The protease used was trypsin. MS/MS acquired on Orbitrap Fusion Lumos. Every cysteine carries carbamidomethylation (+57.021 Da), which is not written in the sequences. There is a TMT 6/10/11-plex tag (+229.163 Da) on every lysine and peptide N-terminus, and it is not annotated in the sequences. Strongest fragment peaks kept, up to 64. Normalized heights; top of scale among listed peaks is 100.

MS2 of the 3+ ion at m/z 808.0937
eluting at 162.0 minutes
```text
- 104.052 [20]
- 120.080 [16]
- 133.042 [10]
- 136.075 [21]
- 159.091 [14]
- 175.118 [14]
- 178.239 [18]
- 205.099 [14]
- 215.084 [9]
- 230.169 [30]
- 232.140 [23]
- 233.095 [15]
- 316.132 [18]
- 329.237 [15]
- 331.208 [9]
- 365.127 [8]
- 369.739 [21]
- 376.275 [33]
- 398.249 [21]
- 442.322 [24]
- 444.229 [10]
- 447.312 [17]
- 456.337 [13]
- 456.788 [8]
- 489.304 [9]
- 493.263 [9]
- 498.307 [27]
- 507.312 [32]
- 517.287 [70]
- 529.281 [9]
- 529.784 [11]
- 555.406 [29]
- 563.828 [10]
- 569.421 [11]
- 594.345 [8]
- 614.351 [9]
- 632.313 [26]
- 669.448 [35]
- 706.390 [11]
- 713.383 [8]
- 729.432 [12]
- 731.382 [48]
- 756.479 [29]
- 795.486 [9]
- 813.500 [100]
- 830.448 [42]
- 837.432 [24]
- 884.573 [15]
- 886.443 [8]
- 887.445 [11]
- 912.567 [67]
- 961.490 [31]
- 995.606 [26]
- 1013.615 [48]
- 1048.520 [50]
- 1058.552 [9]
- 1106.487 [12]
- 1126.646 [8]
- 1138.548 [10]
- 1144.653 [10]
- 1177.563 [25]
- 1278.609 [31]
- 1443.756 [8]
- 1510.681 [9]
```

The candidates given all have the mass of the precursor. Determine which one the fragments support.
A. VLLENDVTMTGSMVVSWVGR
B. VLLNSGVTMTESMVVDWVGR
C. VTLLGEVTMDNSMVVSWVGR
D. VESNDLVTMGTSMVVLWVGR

The peptide is VLLNSGVTMTESMVVDWVGR (B). Totals of matched b and y ions: 7 for A, 20 for B, 5 for C and 6 for D.

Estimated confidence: 99%
Fragment assignments:
immonium M	104.052
immonium W	159.091
y(1)	175.118
int(TM-CO)	205.099
int(TM-H2O)	215.084
intact tag	230.169
y(2)	232.140
int(TM)	233.095
b(1)	329.237
y(3)	331.208
b(2)	442.322
y(4)	517.287
b(3)	555.406
y(5)	632.313
b(4)	669.448
y(6)	731.382
b(5)	756.479
b(6)-H2O	795.486
b(6)	813.500
y(7)	830.448
a(7)	884.573
b(7)	912.567
y(8)	961.490
b(8)-H2O	995.606
b(8)	1013.615
y(9)	1048.520
b(9)-H2O	1126.646
b(9)	1144.653
y(10)	1177.563
y(11)	1278.609
b(12)-H2O	1443.756